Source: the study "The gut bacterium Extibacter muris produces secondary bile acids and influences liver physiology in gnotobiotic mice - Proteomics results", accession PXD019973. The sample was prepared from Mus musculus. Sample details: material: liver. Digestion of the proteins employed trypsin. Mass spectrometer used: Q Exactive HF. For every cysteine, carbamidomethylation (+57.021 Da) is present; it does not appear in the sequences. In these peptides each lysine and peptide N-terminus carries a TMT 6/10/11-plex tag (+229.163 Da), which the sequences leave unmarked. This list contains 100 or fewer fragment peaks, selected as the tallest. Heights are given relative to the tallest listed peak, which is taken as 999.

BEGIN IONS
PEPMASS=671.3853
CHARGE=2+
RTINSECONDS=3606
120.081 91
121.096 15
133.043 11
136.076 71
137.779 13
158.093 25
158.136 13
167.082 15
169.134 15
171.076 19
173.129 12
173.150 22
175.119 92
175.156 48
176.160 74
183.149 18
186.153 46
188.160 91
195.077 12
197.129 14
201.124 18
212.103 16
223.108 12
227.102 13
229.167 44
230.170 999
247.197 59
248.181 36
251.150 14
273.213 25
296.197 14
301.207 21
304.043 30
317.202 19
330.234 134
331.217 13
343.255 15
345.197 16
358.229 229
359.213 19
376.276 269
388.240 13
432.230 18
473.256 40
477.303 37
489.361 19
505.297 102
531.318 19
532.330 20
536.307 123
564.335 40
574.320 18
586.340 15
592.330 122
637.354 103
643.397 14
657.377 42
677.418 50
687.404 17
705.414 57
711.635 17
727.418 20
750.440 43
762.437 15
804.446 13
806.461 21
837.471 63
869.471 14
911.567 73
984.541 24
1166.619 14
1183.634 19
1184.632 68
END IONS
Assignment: QFSITCK, probability 99%
PTMs: only the fixed ones
Molecular formula: C54[13C]8H102N12[15N]2O16S
Mass error: +2.4 ppm
Backbone bonds with an ion: 6 of 6
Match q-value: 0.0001
From protein: Complement component receptor 1-like protein (Cr1l, Q64735)
Neutral mass: 1340.756 Da
Identified fragments: [(376.276, "y1 +K"), (536.307, "y2 +C"), (637.354, "y3 +T"), (750.440, "y4 +I"), (837.471, "y5 +S"), (984.541, "y6 +F"), (358.229, "b1 +Q"), (505.297, "b2 +F"), (592.330, "b3 +S"), (705.414, "b4 +I"), (806.461, "b5 +T"), (574.320, "b3-H2O"), (687.404, "b4-H2O"), (330.234, "a1"), (477.303, "a2"), (564.335, "a3"), (677.418, "a4"), (120.081, "F immonium"), (133.043, "C(cam) immonium"), (230.170, "cleaved tag")]